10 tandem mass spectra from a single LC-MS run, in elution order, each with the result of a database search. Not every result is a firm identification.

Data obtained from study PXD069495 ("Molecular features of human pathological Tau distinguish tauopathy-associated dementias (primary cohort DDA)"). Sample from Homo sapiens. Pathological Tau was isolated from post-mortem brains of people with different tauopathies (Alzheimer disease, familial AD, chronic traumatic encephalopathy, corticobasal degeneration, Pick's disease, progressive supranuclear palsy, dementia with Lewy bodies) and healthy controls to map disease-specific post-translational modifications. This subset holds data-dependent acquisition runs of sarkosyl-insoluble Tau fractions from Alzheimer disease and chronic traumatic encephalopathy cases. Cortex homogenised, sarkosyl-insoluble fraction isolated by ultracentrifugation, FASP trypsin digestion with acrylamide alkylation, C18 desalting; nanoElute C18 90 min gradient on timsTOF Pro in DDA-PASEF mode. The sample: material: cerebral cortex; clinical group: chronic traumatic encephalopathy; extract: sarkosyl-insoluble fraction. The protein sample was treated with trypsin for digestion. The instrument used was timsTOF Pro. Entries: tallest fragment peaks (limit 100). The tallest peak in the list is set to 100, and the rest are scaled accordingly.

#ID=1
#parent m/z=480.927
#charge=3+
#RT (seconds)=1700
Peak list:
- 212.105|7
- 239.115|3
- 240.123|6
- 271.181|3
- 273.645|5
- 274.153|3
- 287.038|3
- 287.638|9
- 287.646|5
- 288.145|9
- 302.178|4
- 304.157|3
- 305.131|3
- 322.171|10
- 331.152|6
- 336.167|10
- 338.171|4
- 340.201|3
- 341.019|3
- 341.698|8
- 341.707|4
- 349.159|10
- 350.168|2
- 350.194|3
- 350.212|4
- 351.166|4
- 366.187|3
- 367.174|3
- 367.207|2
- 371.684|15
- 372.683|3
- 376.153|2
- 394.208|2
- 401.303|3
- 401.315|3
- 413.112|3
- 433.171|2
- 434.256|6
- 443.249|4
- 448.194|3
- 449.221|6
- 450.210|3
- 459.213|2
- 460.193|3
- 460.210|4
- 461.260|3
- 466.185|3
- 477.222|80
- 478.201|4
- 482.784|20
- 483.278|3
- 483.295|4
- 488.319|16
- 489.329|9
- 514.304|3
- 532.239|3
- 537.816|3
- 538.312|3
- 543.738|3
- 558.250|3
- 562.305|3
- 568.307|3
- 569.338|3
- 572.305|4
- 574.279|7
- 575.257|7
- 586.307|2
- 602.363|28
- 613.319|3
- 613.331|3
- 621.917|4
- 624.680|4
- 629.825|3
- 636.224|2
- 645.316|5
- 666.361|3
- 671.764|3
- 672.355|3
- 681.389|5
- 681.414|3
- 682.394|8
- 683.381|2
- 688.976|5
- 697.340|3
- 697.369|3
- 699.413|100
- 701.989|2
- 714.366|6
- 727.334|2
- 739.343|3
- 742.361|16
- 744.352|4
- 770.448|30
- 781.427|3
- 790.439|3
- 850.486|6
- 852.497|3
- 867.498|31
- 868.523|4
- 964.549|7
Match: QT(-h2o)HQPPAPNSLIR (0.85)
Labelled peaks:
212.105 → b2
239.115 → b4++
271.181 → y2-NH3
287.638 → b5++
331.152 → b3-H2O
336.167 → b6++
341.698 → y6-NH3++
349.159 → b3
350.212 → y6++
371.684 → b7++
394.208 → int. QPPA
434.256 → y8++
459.213 → b4-H2O
460.193 → b4-NH3
477.222 → b4
482.784 → y9++
488.319 → y4
537.816 → y10-H2O++
574.279 → b5
602.363 → y5
681.414 → y6-H2O
682.394 → y6-NH3
699.413 → y6
714.366 → a7
742.361 → b7
770.448 → y7
850.486 → y8-NH3
867.498 → y8
964.549 → y9

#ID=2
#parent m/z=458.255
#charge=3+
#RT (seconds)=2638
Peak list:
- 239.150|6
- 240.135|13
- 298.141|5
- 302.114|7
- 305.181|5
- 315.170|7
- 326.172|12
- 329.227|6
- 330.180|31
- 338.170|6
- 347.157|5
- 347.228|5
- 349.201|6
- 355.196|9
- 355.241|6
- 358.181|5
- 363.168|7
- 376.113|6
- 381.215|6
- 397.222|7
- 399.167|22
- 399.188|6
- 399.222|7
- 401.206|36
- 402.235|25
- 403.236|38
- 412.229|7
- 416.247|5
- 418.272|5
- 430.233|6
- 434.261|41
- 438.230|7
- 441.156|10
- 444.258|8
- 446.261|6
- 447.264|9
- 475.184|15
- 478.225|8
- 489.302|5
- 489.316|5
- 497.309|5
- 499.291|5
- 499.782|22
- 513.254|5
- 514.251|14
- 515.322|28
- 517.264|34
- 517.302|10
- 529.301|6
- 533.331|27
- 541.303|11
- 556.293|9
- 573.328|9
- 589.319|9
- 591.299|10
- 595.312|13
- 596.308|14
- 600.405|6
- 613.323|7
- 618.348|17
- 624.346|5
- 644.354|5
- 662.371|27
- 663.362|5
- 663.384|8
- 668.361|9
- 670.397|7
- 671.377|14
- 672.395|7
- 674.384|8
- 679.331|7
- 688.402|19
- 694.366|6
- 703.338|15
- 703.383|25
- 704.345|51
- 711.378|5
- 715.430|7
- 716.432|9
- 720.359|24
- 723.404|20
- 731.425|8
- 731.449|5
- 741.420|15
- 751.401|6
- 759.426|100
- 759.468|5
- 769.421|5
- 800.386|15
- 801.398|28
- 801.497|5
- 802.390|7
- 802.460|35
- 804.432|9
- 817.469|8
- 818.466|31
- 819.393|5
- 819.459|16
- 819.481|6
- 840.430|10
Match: D(-h2o)LFQKPEVSTVK (0.80)
Labelled peaks:
326.172 → int. PEV
330.180 → a3
347.228 → y3
355.196 → int. KPE
358.181 → b3
416.247 → y4-H2O
434.261 → y4
444.258 → y8++
499.291 → y9-H2O++
499.782 → y9-NH3++
514.251 → int. PEVST
515.322 → y5-H2O
533.331 → y5
596.308 → b5-H2O
613.323 → int. PEVSTV
644.354 → y6-H2O
662.371 → y6
694.366 → b6-NH3
711.378 → b6
741.420 → y7-H2O
759.426 → y7
840.430 → b7

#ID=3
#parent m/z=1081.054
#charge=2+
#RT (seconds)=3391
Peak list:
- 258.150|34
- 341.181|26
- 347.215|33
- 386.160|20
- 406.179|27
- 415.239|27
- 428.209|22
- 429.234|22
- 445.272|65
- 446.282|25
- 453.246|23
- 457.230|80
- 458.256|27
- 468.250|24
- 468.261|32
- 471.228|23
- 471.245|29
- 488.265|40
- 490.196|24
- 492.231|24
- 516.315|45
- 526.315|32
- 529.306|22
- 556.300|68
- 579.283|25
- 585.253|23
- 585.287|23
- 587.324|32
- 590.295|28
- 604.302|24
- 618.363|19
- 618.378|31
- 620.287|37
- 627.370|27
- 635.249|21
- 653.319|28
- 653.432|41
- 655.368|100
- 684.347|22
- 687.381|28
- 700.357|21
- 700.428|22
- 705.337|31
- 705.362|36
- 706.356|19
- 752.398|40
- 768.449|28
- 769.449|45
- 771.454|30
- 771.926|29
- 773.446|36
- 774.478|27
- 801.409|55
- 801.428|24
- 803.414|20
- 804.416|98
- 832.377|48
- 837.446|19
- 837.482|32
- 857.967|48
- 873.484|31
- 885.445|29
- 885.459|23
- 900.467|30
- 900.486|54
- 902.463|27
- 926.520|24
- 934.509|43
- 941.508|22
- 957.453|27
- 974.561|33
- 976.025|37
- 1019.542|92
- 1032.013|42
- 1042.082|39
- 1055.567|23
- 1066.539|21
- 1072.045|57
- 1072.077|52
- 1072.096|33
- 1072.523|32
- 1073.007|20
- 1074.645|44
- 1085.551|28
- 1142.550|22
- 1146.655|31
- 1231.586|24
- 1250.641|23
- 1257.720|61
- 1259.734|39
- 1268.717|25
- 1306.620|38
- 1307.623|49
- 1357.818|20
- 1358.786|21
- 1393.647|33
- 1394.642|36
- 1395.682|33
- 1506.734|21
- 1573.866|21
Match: VDEIVVLSGDN(deam)SKVTSEVNR (0.90)
Labelled peaks:
429.234 → a4
457.230 → b4
556.300 → b5
604.302 → y5
627.370 → a6
655.368 → b6
705.362 → y6
768.449 → b7
803.414 → y15++
804.416 → y7
837.482 → b8-H2O
900.486 → y17-H2O++
1019.542 → y9
1072.045 → prec-H2O++
1072.523 → prec-NH3++
1142.550 → b11
1231.586 → y11-H2O
1306.620 → y12
1307.623 → y12 iso1
1393.647 → y13
1394.642 → y13 iso1
1506.734 → y14

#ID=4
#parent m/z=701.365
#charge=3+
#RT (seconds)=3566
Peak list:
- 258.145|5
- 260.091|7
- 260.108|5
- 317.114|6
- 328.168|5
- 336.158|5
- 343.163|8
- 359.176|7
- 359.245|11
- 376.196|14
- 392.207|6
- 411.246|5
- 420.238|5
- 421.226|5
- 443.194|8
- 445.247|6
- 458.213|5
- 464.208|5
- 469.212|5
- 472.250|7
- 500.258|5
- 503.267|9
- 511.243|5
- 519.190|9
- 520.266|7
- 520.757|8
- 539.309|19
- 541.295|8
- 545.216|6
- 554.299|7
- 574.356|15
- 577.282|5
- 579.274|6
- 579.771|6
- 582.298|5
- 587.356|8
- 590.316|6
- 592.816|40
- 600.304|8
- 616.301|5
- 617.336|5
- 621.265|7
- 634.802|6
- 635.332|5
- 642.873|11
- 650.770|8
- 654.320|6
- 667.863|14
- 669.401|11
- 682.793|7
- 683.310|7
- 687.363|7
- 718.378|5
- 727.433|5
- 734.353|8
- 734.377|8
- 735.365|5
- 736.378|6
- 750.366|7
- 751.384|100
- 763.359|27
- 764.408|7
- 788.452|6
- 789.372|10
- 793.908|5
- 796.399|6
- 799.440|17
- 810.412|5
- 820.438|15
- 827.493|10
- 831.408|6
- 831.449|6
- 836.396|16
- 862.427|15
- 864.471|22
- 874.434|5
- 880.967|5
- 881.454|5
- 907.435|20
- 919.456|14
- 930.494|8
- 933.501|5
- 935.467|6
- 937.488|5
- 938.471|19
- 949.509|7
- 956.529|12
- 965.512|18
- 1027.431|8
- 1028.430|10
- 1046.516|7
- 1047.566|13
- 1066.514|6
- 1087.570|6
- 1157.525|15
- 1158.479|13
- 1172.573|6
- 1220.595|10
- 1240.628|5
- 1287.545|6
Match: DIDKQYVGFATLPN(deam)QVHR (0.95)
Labelled peaks:
343.163 → int. N(deam)QV
376.196 → y6++
411.246 → y3
539.309 → y4
582.298 → b5-H2O
600.304 → b5
654.320 → y5
734.353 → y6-NH3
735.365 → a6
751.384 → y6
763.359 → b6
862.427 → b7
864.471 → y7
919.456 → b8
937.488 → y16++
965.512 → y8
1066.514 → b9
1220.595 → b11-H2O
1240.628 → y11

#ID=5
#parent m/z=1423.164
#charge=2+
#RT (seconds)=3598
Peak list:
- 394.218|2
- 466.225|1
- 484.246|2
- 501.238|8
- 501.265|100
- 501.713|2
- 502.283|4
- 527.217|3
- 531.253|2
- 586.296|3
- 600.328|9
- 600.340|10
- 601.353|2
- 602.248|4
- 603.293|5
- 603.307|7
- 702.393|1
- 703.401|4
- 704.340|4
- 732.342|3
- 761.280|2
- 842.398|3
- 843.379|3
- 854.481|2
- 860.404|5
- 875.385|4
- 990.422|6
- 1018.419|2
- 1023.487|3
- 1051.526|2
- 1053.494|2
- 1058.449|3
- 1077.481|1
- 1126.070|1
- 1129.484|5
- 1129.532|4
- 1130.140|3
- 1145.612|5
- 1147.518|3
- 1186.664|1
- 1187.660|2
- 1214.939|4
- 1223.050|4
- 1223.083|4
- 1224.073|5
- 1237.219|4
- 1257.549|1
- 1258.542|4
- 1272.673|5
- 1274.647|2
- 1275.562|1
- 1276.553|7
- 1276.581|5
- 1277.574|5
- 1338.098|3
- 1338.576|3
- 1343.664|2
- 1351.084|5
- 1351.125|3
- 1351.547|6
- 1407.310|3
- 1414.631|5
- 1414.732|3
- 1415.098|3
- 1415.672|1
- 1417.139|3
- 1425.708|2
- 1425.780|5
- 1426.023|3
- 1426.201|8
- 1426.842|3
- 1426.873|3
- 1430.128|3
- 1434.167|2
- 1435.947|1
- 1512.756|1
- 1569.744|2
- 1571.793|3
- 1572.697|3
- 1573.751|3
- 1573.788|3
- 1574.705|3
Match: IGTETTEGAESAQPEAEELEATVPQEK at M+1 (0.75); or IGTETTEGAESAQ(deam)PEAEELEATVPQEK (0.15)
A deamidated peptide is hard to tell from a heavier isotope of the unmodified one.
Labelled peaks under the best match:
484.246 → b5-H2O
501.265 → y4
600.340 → y5
603.293 → b6
704.340 → a7
732.342 → b7
842.398 → b9-H2O
860.404 → b9
1058.449 → b11-H2O
1129.484 → b12-H2O
1147.518 → b12
1257.549 → b13-H2O
1258.542 → b13-NH3
1275.562 → b13
1343.664 → y12
1569.744 → y14
1572.697 → b16

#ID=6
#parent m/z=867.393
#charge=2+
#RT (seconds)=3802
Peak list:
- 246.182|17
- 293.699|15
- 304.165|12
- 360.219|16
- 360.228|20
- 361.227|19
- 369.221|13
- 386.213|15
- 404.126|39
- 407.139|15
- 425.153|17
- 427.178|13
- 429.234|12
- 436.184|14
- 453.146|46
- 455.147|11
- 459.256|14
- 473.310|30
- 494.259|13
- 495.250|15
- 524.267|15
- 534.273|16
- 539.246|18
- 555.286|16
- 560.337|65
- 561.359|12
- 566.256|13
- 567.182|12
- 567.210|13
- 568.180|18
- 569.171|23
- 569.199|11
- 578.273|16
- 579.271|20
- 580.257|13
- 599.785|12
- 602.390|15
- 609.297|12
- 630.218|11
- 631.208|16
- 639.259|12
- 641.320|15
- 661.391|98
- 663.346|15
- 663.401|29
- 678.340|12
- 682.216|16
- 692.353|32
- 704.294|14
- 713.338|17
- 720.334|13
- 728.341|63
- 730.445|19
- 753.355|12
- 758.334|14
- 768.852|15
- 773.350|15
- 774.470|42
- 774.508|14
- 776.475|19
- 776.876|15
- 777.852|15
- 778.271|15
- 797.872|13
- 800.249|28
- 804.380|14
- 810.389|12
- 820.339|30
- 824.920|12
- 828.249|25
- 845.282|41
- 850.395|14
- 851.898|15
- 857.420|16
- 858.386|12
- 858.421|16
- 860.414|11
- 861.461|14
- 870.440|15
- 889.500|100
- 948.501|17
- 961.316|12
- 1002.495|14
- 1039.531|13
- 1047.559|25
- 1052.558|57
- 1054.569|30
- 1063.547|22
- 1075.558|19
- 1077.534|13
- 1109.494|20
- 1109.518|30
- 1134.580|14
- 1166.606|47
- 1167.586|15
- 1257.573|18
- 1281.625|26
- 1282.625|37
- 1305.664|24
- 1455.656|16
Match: DYC(pam)N(deam)NYDLTSLNVK (0.65); or DYC(pam)NN(deam)YDLTSLNVK (0.30)
Positional isomers that this scan does not fully resolve.
Labelled peaks under the best match:
246.182 → y2
360.228 → y3
404.126 → int. C(pam)N(deam)N
425.153 → a3
453.146 → b3
473.310 → y4
560.337 → y5
568.180 → b4
641.320 → y11++
661.391 → y6
682.216 → b5
728.341 → y12++
774.470 → y7
828.249 → b6-NH3
845.282 → b6
858.386 → prec-H2O++
889.500 → y8
1052.558 → y9
1166.606 → y10
1281.625 → y11
1282.625 → y11 iso1
1455.656 → y12

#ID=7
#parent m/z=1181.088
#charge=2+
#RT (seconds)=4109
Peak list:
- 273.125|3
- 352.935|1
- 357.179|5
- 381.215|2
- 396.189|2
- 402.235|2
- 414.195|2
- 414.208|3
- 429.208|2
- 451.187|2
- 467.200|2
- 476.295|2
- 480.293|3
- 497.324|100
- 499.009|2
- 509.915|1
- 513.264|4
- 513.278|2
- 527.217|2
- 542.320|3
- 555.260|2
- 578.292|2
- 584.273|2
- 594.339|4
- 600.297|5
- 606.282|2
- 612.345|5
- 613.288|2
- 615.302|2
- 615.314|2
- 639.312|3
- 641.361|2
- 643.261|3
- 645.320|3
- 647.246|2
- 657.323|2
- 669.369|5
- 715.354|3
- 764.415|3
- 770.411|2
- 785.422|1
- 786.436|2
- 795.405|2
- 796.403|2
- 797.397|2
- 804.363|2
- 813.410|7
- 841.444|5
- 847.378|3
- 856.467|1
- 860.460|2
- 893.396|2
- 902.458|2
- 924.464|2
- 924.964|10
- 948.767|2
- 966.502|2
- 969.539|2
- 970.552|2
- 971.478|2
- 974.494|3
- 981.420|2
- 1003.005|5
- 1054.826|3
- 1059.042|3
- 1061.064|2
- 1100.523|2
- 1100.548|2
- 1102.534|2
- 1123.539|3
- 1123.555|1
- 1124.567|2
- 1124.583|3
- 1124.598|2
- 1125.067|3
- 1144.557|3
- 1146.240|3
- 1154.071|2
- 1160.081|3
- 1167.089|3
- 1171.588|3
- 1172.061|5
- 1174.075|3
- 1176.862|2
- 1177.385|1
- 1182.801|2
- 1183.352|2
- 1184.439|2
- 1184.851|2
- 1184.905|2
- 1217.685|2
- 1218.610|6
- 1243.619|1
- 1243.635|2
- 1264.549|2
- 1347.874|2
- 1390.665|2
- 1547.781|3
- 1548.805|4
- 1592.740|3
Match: DQIGVSGGVASFVC(pam)Q(deam)ATGDPKPR (0.95)
Labelled peaks:
357.179 → b3
396.189 → b4-H2O
414.195 → b4
480.293 → y4-NH3
497.324 → y4
513.264 → b5
594.339 → y5-H2O
600.297 → b6
612.345 → y5
639.312 → b7-H2O
657.323 → b7
669.369 → y6
770.411 → y7
795.405 → b9-H2O
813.410 → b9
841.444 → y8
924.964 → y18++
971.478 → b11
974.494 → y19++
1003.005 → y20++
1100.548 → b12-H2O
1123.555 → y22++
1144.557 → y10
1172.061 → prec-H2O++
1243.619 → y11
1390.665 → y12

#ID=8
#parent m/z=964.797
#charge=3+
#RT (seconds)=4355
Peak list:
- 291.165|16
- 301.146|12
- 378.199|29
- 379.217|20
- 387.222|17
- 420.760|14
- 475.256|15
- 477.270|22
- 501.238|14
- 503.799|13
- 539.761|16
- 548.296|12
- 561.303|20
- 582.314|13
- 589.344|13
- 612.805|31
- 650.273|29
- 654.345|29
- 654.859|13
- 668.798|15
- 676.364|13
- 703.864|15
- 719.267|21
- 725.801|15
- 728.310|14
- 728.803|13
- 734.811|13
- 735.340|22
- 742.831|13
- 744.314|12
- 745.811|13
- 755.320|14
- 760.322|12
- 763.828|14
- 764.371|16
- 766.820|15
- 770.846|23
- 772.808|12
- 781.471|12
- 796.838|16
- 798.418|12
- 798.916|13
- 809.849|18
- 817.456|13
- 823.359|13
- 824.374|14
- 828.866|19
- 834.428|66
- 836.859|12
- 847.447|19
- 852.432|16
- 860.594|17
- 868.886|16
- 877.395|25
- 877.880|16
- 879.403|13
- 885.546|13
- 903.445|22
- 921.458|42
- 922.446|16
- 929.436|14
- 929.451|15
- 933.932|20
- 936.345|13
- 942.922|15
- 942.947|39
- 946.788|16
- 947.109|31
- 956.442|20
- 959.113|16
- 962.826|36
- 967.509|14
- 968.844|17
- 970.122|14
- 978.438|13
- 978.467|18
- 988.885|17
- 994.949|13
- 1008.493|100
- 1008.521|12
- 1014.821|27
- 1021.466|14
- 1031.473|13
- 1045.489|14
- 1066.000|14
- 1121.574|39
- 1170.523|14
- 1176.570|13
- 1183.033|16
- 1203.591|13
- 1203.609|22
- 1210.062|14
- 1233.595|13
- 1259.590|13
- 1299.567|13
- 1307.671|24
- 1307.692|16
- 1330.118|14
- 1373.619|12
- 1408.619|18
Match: FC(triox)KYEHDDIVSTVSVLSSGTQAVSGSK (0.85)
Labelled peaks:
291.165 → y3
378.199 → y4
387.222 → int. VSTV
477.270 → y5
548.296 → y6
654.345 → y14++
676.364 → y7
703.864 → y15++
719.267 → b5
734.811 → b12-H2O++
834.428 → y9
836.859 → b14++
847.447 → y18++
877.395 → b15-H2O++
877.880 → b15-NH3++
903.445 → y10-H2O
921.458 → y10
933.932 → b16-H2O++
942.947 → b16++
959.113 → prec-NH3+++
1008.493 → y11
1021.466 → b18-NH3++
1121.574 → y12
1203.609 → y13-NH3
1233.595 → y24++
1307.671 → y14
1330.118 → b25++
1373.619 → b26++

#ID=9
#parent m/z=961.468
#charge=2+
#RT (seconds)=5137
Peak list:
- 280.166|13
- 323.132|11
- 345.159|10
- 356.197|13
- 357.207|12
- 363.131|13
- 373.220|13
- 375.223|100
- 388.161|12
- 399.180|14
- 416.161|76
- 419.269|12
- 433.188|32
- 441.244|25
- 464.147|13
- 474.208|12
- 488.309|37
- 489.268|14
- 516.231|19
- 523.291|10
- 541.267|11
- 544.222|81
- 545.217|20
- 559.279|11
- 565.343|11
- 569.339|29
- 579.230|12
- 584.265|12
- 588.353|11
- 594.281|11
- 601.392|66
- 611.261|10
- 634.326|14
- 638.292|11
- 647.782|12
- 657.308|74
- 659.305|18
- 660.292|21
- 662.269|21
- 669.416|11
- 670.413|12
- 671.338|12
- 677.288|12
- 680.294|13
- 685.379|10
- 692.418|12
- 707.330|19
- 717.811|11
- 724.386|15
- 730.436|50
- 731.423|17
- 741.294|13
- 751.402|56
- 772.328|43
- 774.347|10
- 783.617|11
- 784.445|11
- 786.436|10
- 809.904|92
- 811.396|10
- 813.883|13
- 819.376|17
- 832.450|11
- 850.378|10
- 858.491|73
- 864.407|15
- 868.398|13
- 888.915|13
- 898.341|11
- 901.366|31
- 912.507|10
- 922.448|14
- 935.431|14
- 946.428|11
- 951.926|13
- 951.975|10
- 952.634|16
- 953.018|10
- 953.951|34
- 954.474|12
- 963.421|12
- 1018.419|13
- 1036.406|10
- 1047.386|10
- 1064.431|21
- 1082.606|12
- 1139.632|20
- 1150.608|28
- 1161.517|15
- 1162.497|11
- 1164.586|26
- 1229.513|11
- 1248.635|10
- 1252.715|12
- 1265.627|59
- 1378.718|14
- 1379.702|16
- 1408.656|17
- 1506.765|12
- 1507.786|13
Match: (fo)-MQQQLDEYQELLDIK (0.90)
Labelled peaks:
357.207 → y3-H2O
375.223 → y3
388.161 → a3
416.161 → b3
488.309 → y4
544.222 → b4
601.392 → y5
657.308 → b5
730.436 → y6
772.328 → b6
858.491 → y7
901.366 → b7
1064.431 → b8
1150.608 → y9
1265.627 → y10
1378.718 → y11
1506.765 → y12

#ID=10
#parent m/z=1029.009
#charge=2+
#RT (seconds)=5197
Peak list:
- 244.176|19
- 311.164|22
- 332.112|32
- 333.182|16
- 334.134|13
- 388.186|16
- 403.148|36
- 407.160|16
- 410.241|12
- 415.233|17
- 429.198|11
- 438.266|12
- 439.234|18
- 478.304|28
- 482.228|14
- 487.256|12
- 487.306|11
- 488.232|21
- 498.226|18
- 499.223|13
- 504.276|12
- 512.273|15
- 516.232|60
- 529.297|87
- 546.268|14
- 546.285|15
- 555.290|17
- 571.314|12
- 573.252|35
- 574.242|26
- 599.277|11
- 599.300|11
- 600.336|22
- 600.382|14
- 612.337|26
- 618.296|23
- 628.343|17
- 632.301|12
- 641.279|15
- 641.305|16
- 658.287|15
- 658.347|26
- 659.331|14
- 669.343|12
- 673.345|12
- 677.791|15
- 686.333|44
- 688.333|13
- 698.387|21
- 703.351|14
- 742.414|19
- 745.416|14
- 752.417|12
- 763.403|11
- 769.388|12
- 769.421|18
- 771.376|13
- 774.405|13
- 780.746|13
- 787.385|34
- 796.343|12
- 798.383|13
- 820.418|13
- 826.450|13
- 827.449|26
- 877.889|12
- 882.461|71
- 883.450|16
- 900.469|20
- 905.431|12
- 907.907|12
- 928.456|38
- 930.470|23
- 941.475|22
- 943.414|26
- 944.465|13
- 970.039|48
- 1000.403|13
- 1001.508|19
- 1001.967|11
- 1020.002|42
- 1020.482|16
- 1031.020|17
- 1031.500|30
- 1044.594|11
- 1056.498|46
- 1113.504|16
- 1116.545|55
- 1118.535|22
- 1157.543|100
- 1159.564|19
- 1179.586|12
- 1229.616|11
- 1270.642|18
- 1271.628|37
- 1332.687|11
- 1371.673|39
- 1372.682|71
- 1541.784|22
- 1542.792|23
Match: SEDALGLTITDN(deam)GAGYAFIK (0.99)
Labelled peaks:
332.112 → b3
403.148 → b4
429.198 → int. EDAL
478.304 → y4
498.226 → b5-H2O
516.232 → b5
573.252 → b6
686.333 → b7
698.387 → y6
769.388 → b8-H2O
769.421 → y7
787.385 → b8
826.450 → y8
882.461 → b9-H2O
900.469 → b9
941.475 → y9
1001.508 → b10
1020.002 → prec-H2O++
1020.482 → prec-NH3++
1056.498 → y10
1116.545 → b11
1157.543 → y11
1270.642 → y12
1371.673 → y13
1541.784 → y15
1542.792 → y15 iso1